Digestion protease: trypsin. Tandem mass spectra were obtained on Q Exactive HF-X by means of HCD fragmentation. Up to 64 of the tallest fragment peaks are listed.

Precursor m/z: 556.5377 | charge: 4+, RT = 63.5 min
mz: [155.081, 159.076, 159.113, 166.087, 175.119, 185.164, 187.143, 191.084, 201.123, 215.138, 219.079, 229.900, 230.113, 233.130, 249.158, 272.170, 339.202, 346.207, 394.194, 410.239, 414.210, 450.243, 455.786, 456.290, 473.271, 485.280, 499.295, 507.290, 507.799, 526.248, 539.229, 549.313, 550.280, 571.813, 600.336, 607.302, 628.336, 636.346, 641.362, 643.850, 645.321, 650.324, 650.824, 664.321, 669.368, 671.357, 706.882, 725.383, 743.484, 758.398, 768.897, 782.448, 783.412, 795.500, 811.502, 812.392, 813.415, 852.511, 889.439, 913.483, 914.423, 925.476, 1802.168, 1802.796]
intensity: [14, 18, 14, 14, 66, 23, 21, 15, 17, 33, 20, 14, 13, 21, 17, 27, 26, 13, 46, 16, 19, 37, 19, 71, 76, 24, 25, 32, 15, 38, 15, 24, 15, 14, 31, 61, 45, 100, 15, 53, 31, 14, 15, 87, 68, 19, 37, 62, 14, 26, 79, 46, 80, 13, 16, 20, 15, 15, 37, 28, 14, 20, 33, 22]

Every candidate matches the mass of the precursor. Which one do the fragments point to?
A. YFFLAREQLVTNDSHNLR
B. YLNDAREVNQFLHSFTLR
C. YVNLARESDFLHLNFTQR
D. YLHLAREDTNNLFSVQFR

Final answer: D, YLHLAREDTNNLFSVQFR. Count of matched b and y ions: 1 for A, 1 for B, 2 for C and 9 for D.

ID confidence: firm
Interpreted peaks: y(1) = 175.119, y(3) = 450.243, y(4) = 549.313, y(5) = 636.346, y(6) = 783.412, b(3) = 414.210, b(9)^2 = 550.280, b(10)^2 = 607.302, b(11)^2 = 664.321, a(2) = 249.158